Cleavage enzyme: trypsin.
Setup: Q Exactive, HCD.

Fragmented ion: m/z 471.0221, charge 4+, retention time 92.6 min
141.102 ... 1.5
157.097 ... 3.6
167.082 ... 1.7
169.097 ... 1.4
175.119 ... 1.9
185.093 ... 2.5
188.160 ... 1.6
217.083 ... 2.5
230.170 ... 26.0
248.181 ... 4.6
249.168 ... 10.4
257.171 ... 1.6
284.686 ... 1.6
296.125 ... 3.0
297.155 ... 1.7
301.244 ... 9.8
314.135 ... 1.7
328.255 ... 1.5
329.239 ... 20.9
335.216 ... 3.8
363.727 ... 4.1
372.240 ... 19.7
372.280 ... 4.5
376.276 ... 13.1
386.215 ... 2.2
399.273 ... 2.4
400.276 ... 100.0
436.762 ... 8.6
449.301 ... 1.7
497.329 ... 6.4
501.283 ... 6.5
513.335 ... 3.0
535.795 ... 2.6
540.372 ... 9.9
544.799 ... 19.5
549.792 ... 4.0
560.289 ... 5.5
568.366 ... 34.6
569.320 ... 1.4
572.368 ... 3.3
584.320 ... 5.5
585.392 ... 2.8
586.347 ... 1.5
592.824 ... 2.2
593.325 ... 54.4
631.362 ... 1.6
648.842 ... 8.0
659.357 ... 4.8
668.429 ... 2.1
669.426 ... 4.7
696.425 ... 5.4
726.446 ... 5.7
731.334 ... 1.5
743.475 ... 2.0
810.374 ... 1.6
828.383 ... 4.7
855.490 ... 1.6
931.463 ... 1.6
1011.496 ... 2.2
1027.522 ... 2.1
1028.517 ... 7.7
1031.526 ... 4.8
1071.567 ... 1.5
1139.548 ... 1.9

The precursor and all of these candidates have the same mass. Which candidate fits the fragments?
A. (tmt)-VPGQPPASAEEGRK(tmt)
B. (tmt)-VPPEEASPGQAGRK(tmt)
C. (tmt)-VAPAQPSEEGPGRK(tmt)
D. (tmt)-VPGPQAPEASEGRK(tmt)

It's C: (tmt)-VAPAQPSEEGPGRK(tmt). Matched b and y ions by option: 2 for A, 2 for B, 12 for C and 2 for D.

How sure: very strong, 99%
Identified fragments: 376.276 = y(1) | 743.475 = y(5) | 372.240 = y(5)++ | 436.762 = y(6)++ | 501.283 = y(7)++ | 544.799 = y(8)++ | 593.325 = y(9)++ | 329.239 = b(1) | 400.276 = b(2) | 497.329 = b(3) | 568.366 = b(4) | 696.425 = b(5) | 572.368 = y(3)-NH3 | 669.426 = y(4)-NH3 | 335.216 = y(4)-NH3++ | 726.446 = y(5)-NH3 | 363.727 = y(5)-NH3++ | 855.490 = y(6)-NH3 | 1071.567 = y(8)-NH3 | 535.795 = y(8)-H2O++ | 584.320 = y(9)-H2O++ | 648.842 = y(10)-NH3++ | 301.244 = a(1) | 372.280 = a(2) | 540.372 = a(4) | 668.429 = a(5) | 141.102 = int AP-CO | 157.097 = int PS-CO | 167.082 = int PS-H2O | 169.097 = int AP | 185.093 = int PS | 217.083 = int SE | 296.125 = int PSE-H2O | 297.155 = int PAQ | 314.135 = int PSE | 230.170 = whole tag